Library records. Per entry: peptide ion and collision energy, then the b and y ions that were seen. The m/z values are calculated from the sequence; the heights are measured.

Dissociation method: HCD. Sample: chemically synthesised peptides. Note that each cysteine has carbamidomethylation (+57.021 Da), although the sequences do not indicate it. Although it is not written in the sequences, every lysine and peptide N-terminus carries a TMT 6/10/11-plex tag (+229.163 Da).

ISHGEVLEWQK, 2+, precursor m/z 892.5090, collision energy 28
<pre>
1441.764 <230> <y10+>,
1408.742 <220> <b10+>,
1354.732 <130> <y9+>,
1280.684 <110> <b9+>,
1217.673 <330> <y8+>,
1094.604 <310> <b8+>,
1031.609 <110> <y6+>,
965.562 <130> <b7+>,
932.540 <180> <y5+>,
852.478 <270> <b6+>,
819.456 <250> <y4+>,
753.409 <290> <b5+>,
721.385 <180> <y10++>,
690.414 <420> <y3+>,
567.345 <290> <b3+>,
504.334 <320> <y2+>,
430.286 <250> <b2+>,
376.276 <1000> <y1+>,
343.254 <440> <b1+>
</pre>

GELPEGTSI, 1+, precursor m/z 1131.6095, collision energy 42
<pre>
812.435 <10> <b6+>,
755.414 <30> <b5+>,
626.371 <20> <b4+>,
603.298 <10> <y6+>,
529.318 <150> <b3+>,
416.234 <1000> <b2+>,
287.192 <220> <b1+>,
219.134 <30> <y2+>
</pre>

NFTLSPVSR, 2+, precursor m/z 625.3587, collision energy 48
<pre>
906.504 <30> <y8+>,
792.445 <230> <b5+>,
759.436 <70> <y7+>,
705.413 <310> <b4+>,
658.388 <90> <y6+>,
592.329 <760> <b3+>,
545.304 <140> <y5+>,
491.282 <570> <b2+>,
458.272 <280> <y4+>,
361.219 <40> <y3+>,
344.213 <820> <b1+>,
262.151 <180> <y2+>,
175.119 <1000> <y1+>
</pre>

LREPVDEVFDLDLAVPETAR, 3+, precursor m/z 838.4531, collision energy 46
<pre>
1429.752 <40> <b10+>,
1346.695 <20> <y12+>,
1199.627 <20> <y11+>,
1167.657 <30> <b8+>,
1084.600 <50> <y10+>,
1068.589 <150> <b7+>,
971.516 <80> <y9+>,
939.546 <360> <b6+>,
856.489 <200> <y8+>,
829.435 <80> <b12++>,
824.519 <30> <b5+>,
771.922 <10> <b11++>,
743.405 <160> <y7+>,
715.380 <250> <b10++>,
672.367 <90> <y6+>,
657.866 <30> <b9++>,
628.398 <60> <b3+>,
584.332 <80> <b8++>,
573.299 <360> <y5+>,
534.798 <340> <b7++>,
499.355 <60> <b2+>,
476.246 <40> <y4+>,
470.277 <1000> <b6++>,
412.763 <50> <b5++>,
363.229 <50> <b4++>,
347.204 <160> <y3+>,
343.254 <110> <b1+>,
314.703 <70> <b3++>,
250.181 <70> <b2++>,
246.156 <60> <y2+>,
175.119 <290> <y1+>
</pre>

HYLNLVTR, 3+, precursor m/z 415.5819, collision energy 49
<pre>
602.362 <40> <y5+>,
530.292 <140> <b2+>,
488.319 <60> <y4+>,
375.235 <130> <y3+>,
367.229 <1000> <b1+>,
276.167 <150> <y2+>,
184.118 <100> <b1++>,
175.119 <300> <y1+>
</pre>

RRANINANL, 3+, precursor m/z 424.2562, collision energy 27
<pre>
570.333 <1000> <b8++>,
513.312 <450> <b7++>,
477.793 <310> <b6++>,
420.772 <20> <b5++>,
386.271 <10> <b1+>,
364.230 <30> <b4++>,
271.690 <10> <b2++>,
246.145 <40> <y2+>,
132.102 <240> <y1+>
</pre>

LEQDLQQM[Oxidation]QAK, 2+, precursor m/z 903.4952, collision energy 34
<pre>
1091.608 <62> <y7+>,
1084.584 <188> <b7+>,
956.525 <312> <b6+>,
850.465 <62> <y5+>,
828.466 <312> <b5+>,
722.407 <62> <y4+>,
715.382 <1000> <b4+>,
600.355 <188> <b3+>,
575.371 <250> <y3+>,
472.297 <500> <b2+>,
447.313 <375> <y2+>,
376.276 <562> <y1+>,
343.254 <438> <b1+>
</pre>

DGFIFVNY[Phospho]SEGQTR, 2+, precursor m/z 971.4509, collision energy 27
<pre>
1597.705 <320> <y13+>,
1481.655 <160> <b10+>,
1393.615 <140> <y11+>,
1280.531 <380> <y10+>,
1265.581 <90> <b8+>,
1133.462 <240> <y9+>,
1034.394 <250> <y8+>,
1022.551 <90> <b7+>,
920.351 <90> <y7+>,
908.508 <270> <b6+>,
809.440 <320> <b5+>,
677.321 <90> <y6+>,
662.371 <560> <b4+>,
590.289 <70> <y5+>,
549.287 <340> <b3+>,
461.247 <390> <y4+>,
404.225 <60> <y3+>,
402.219 <90> <b2+>,
345.197 <1000> <b1+>,
276.167 <100> <y2+>,
175.119 <160> <y1+>
</pre>

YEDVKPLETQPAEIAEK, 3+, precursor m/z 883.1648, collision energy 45
<pre>
1432.809 <20> <b8+>,
1303.766 <10> <b7+>,
1215.678 <10> <y9+>,
1190.682 <10> <b6+>,
1093.629 <100> <b5+>,
986.572 <190> <y7+>,
889.519 <60> <y6+>,
831.461 <50> <b10++>,
818.482 <80> <y5+>,
767.432 <40> <b9++>,
736.371 <220> <b4+>,
716.908 <150> <b8++>,
689.440 <150> <y4+>,
652.387 <110> <b7++>,
637.303 <1000> <b3+>,
595.845 <60> <b6++>,
576.355 <340> <y3+>,
547.318 <220> <b5++>,
522.276 <170> <b2+>,
505.318 <200> <y2+>,
393.234 <160> <b1+>,
376.276 <360> <y1+>
</pre>

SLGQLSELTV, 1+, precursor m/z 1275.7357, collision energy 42
<pre>
944.525 <110> <b7+>,
815.482 <200> <b6+>,
728.450 <240> <b5+>,
615.366 <990> <b4+>,
487.308 <780> <b3+>,
430.286 <440> <b2+>,
317.202 <1000> <b1+>,
219.134 <20> <y2+>
</pre>